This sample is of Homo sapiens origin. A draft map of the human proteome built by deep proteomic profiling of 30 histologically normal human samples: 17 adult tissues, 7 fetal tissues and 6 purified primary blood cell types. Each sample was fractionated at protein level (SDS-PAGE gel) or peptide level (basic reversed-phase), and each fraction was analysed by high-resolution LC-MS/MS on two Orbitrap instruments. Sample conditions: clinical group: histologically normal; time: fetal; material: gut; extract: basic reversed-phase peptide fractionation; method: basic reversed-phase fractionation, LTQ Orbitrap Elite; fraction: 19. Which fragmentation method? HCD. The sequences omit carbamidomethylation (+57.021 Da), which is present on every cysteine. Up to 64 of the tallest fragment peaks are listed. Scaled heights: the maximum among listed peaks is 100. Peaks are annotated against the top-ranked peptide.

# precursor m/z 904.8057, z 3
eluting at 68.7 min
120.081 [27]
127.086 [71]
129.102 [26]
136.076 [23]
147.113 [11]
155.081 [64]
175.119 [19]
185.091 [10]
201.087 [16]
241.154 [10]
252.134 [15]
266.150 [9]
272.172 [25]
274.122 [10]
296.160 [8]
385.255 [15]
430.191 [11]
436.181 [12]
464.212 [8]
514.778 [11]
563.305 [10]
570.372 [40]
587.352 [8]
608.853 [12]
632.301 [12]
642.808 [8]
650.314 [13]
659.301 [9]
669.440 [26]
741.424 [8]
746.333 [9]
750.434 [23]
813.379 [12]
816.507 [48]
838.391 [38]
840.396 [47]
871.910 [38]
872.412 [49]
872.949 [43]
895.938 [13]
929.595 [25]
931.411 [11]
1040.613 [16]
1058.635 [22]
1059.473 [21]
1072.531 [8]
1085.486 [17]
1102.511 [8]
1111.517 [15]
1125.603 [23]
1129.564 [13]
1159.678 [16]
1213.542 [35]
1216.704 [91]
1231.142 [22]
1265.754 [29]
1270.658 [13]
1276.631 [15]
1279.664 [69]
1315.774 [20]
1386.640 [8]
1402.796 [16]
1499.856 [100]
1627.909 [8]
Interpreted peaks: 120.081: immonium F; 127.086: a2; 136.076: immonium Y; 155.081: b2; 175.119: y1; 185.091: internal-PS; 252.134: b3; 272.172: y2; 385.255: y3; 436.181: internal-YSGQ; 464.212: b5; 570.372: y5; 608.853: y11 2+; 632.301: b7-H2O; 650.314: b7; 659.301: internal-PPDSVY; 669.440: y6; 741.424: y14-H2O 2+; 750.434: y14 2+; 813.379: b8; 816.507: y7; 929.595: y8; 1058.635: y9; 1085.486: b11; 1159.678: y10; 1213.542: b12; 1216.704: y11; 1231.142: y23 2+; 1270.658: y24-H2O 2+; 1279.664: y24 2+; 1315.774: y12; 1402.796: y13; 1499.856: y14; 1627.909: y15
Candidate sequences:
1) GPPPDSVYSGQQPSVGTEIFVGKIPR [very high]
Mods: none
Intensity explained: 64%
Backbone bonds with an ion: 19 of 25
Protein match: Heterogeneous nuclear ribonucleoprotein Q (SYNCRIP, O60506)
Residues: 146-171
Organism: Homo sapiens
Order taken from the database: G1-P2, P4-D5, S6-V7, S9-Q11, G22-K23